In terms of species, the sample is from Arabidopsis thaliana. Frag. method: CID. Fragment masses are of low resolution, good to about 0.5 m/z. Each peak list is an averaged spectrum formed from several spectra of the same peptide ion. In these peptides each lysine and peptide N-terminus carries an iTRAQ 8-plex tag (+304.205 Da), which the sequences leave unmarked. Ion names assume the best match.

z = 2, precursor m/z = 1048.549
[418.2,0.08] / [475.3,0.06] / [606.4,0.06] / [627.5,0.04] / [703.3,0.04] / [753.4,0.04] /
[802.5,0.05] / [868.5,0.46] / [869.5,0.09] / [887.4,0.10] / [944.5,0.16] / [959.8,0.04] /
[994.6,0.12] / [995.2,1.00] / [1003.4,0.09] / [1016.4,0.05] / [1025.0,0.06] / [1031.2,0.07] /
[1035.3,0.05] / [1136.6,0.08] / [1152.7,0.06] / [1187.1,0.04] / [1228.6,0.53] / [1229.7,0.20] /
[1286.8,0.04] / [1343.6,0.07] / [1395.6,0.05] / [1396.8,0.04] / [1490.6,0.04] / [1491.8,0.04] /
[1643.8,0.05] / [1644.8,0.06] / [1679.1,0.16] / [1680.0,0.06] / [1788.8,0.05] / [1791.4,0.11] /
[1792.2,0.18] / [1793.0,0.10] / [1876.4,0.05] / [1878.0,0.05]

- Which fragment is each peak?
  {"b(1)": 418.2, "b(2)": 475.3, "b(3)": 606.4, "y(6)": 627.5, "b(4)": 753.4, "y(15)-H2O(2+)": 802.5, "b(5)": 868.5, "b(5) isotope": 869.5, "y(8)": 887.4, "y(9)": 944.5, "b(8)": 1152.7, "y(12)": 1228.6, "y(12) isotope": 1229.7, "y(13)": 1343.6, "y(14)": 1490.6, "y(16)": 1679.1, "y(16) isotope": 1680.0}

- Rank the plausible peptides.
  LGMFDGNLGPYANLGPR
Conf.: 0.99
Other contenders: -

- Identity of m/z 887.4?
  m/z 887.4: y(8), the last 8 residues (PYANLGPR), charge 1+.